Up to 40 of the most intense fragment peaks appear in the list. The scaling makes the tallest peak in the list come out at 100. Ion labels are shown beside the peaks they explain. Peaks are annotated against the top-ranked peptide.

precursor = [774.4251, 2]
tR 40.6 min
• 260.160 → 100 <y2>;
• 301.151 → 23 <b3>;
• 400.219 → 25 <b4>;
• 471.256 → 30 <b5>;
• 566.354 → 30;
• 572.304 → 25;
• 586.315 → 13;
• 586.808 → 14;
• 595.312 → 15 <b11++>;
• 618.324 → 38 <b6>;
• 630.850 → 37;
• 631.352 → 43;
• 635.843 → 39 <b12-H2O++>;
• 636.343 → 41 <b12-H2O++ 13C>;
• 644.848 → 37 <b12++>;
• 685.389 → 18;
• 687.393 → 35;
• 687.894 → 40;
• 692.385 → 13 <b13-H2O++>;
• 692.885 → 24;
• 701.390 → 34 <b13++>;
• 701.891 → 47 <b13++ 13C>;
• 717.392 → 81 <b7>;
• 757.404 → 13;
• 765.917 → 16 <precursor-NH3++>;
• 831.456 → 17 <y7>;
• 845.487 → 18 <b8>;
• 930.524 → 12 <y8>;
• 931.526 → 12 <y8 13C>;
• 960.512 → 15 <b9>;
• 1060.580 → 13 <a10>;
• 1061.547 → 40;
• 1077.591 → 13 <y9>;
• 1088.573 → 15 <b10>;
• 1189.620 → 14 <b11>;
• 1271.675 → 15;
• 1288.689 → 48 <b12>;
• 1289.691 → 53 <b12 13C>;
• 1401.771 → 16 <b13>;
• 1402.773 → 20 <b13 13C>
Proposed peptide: KGDVAFVKDQTVIQ
Confidence: 0.99
PTMs: none
Molecular formula: C69H114N18O22
Theoretical neutral mass: 1546.8355 Da
Matched intensity: 70%
Backbone bonds with an ion: 11 of 13
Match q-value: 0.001
Protein: Serotransferrin (TF, Q29443)
Protein's organism: Bos taurus
Observed mass: 1546.836 Da

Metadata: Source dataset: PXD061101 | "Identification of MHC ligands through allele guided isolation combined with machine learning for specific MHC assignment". The sample was taken from Homo sapiens. Experimental condition: strain: LP-1; material: cell line MHC class I immunopeptides; extract: sequential acetonitrile elution (mix). Data were acquired on peptides that had not been treated with a protease. Instrument = Q Exactive; fragmentation = HCD.